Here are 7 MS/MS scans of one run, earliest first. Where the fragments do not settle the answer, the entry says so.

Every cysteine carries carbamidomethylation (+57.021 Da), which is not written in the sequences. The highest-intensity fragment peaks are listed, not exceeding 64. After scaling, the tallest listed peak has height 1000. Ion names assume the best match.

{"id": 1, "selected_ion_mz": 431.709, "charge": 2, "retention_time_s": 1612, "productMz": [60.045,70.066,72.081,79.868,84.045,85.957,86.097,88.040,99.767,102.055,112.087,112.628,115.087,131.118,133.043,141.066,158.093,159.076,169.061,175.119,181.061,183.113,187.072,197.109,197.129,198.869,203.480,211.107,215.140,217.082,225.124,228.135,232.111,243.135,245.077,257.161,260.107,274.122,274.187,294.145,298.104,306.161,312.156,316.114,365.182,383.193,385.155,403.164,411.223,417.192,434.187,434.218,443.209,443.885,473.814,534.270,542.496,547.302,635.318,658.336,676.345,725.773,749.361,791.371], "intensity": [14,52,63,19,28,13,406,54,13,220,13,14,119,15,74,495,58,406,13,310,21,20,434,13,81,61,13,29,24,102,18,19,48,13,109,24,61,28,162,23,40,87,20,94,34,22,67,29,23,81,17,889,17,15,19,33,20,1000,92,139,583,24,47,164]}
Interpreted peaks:
y1 +R	175.12
y2 +V	274.19
y3 +C	434.22
y4 +L	547.30
y5 +E	676.35
y6 +D	791.37
b2 +AD	187.07
b3 +E	316.11
y1-NH3	158.09
y2-NH3	257.16
y3-NH3	417.19
y5-H2O	658.34
b2-H2O	169.06
b3-H2O	298.10
a2	159.08
EL-CO internal	215.14
DE-CO internal	217.08
EL-H2O internal	225.12
CV-CO internal	232.11
EL internal	243.14
DE internal	245.08
CV internal	260.11
LC internal	274.12
ELC-H2O internal	385.16
ELC internal	403.16
immonium V	72.08
immonium E-H2O	84.05
immonium L/I	86.10
immonium D	88.04
immonium E	102.06
immonium R-NH3	112.09
immonium C(cam)	133.04
Peptide call: ADELCVR 0.99
Monoisotopic mass: 861.4015 Da; Protein's organism: Schistosoma mansoni; Measured neutral mass: 861.403 Da

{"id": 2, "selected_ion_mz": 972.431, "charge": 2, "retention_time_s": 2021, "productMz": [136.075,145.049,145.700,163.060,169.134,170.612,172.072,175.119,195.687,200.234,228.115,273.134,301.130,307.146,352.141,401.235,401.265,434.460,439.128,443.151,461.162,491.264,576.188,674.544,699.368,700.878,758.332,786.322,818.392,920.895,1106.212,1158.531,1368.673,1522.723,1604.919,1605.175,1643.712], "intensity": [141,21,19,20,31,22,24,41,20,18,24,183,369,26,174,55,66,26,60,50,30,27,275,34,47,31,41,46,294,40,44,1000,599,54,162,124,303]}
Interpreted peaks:
y1 +R	175.12
y6	818.39
y9 +PQD	1158.53
y11 +PI	1368.67
y13 +CD	1643.71
b2 +HY	301.13
b3 +C	461.16
b4 +D	576.19
b6 +PI	786.32
b3-H2O	443.15
a2	273.13
a6	758.33
YCD internal	439.13
immonium Y	136.08
Peptide call: HYCDPIPQDQCQNIR 0.90
Monoisotopic mass: 1942.8414 Da; Measured neutral mass: 1942.847 Da

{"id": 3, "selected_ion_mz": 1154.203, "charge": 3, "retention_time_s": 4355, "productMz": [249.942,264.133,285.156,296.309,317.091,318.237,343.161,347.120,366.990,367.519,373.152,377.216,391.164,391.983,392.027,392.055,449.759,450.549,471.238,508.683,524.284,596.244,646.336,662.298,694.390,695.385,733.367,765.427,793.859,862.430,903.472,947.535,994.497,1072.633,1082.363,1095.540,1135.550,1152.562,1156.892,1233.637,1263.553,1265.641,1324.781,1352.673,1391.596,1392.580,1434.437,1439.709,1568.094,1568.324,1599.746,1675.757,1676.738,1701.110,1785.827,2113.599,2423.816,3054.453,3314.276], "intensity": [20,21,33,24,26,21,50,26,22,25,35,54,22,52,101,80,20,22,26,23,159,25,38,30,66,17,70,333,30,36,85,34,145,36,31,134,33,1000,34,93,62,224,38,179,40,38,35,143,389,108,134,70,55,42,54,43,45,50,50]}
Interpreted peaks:
y3 +TTR	377.22
y4 +F	524.28
y6 +GI	694.39
y7 +A	765.43
y9 +ND	994.50
y10 +T	1095.54
y11 +G	1152.56
y12 +I	1265.64
y13 +S	1352.67
y14 +S	1439.71
y15 +C	1599.75
y16 +W	1785.83
b3 +ENF	391.16
b10	1263.55
b11 +Q	1391.60
b14 +NGL	1675.76
y11-NH3	1135.55
b3-H2O	373.15
NGL internal	285.16
WC internal	347.12
NGLW internal	471.24
Peptide call: ENFLFDHCTVQNGLWCSSIGTNDAGIFTTR 0.90
Monoisotopic mass: 3459.5612 Da; Measured neutral mass: 3459.587 Da

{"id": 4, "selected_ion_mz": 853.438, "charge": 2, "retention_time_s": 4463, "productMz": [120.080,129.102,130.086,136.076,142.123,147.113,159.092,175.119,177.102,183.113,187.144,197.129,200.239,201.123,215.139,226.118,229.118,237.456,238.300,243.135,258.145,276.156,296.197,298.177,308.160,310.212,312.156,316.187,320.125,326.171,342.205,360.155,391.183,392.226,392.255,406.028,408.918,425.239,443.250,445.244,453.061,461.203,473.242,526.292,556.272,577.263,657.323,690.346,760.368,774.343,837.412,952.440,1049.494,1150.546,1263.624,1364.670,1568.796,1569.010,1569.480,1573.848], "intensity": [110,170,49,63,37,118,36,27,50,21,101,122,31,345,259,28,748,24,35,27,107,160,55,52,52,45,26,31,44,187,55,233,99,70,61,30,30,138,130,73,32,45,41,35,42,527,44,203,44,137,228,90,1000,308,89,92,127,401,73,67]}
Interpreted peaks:
y1 +K	147.11
y2 +E	276.16
y3 +D	391.18
y4 +W	577.26
y5 +I	690.35
y6 +F	837.41
y7 +D	952.44
y8 +P	1049.49
y9 +T	1150.55
y10 +L	1263.62
y11 +T	1364.67
b2 +VE	229.12
b3 +L	342.21
b4 +T	443.25
y1-H2O	129.10
y1-NH3	130.09
y2-H2O	258.15
b4-H2O	425.24
a2	201.12
LT-CO internal	187.14
LT-H2O internal	197.13
LT internal	215.14
EL internal	243.14
TLT-H2O internal	298.18
TLT internal	316.19
PDF internal	360.16
TPDF internal	461.20
PDFI internal	473.24
PDFIWD internal	774.34
immonium F	120.08
immonium W	159.09
Peptide call: VELTLTPDFIWDEK 0.99
Monoisotopic mass: 1704.8611 Da; Protein's organism: Schistosoma mansoni; Measured neutral mass: 1704.861 Da

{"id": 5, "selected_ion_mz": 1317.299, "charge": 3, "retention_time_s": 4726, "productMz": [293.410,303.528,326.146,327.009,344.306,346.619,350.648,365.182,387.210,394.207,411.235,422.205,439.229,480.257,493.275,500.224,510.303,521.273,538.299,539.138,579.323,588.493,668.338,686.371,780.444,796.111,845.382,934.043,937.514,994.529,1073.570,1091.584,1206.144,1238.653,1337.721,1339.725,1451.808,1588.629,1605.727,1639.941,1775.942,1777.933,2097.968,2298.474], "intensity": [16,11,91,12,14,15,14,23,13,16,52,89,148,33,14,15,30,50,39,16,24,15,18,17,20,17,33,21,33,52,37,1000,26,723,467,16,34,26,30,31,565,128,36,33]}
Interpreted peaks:
y4	480.26
y5 +V	579.32
y9	937.51
y10 +G	994.53
y11 +P	1091.58
y12 +F	1238.65
y13 +V	1337.72
y18	1775.94
y11-H2O	1073.57
b9-NH3	845.38
PGGN internal	326.15
PGGNI internal	439.23
PGGNIV internal	538.30
Peptide call: GTAYINNGACFYATNEDAQLPGGNIVFPGTGSIVSAFR 0.60
Measured neutral mass: 3948.875 Da

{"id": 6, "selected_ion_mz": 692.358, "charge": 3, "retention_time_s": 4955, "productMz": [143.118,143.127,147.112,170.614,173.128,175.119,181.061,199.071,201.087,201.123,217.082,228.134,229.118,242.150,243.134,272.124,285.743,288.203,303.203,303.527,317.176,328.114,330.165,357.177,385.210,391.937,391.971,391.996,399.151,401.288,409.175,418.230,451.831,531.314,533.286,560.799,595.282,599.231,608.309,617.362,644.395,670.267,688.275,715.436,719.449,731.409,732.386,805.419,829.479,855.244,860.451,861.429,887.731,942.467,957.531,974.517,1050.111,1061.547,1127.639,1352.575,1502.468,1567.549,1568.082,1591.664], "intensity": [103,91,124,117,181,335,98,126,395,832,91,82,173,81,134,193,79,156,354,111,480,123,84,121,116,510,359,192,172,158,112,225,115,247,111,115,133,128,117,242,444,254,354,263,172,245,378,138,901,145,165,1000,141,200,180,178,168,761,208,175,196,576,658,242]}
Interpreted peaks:
y1 +R	175.12
y2 +I	288.20
y3 +L	401.29
y5 +SE	617.36
y6 +N	731.41
y7 +E	860.45
b2 +DL	229.12
b3 +Q	357.18
a2	201.12
Peptide call: DLQSEIESLSLENSELIR 0.90
Monoisotopic mass: 2074.0430 Da; Measured neutral mass: 2074.052 Da

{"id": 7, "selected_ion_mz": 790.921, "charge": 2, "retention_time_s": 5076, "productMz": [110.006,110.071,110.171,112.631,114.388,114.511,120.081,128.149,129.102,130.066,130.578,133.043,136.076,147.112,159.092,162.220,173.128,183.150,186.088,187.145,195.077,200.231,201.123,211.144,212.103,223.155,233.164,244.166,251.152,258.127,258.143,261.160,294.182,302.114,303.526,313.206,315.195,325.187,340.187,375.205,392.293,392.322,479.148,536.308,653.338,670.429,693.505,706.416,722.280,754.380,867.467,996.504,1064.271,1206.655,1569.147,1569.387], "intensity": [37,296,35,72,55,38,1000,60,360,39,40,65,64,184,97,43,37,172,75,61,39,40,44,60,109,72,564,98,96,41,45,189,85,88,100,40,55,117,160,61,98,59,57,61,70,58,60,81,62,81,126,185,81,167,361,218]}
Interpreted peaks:
y1 +K	147.11
y2 +F	294.18
y5 +LMD	653.34
y6 +T	754.38
y7 +L	867.47
y8 +E	996.50
y10 +PL	1206.66
b2 +FI	261.16
b3 +N	375.21
y1-H2O	129.10
a2	233.16
PL-CO internal	183.15
PL internal	211.14
NP internal	212.10
INP internal	325.19
PLE internal	340.19
immonium F	120.08
Peptide call: FINPLELTLMDFK 0.99
Monoisotopic mass: 1579.8320 Da; Measured neutral mass: 1579.827 Da

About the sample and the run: In terms of species, the sample is from Schistosoma mansoni. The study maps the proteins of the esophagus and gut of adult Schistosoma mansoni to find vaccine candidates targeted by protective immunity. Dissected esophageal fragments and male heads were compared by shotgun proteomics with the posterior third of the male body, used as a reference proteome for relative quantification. Recorded for this sample: material: esophageal fragment; time: adult, 45 days after mouse infection. The proteins had been digested by trypsin.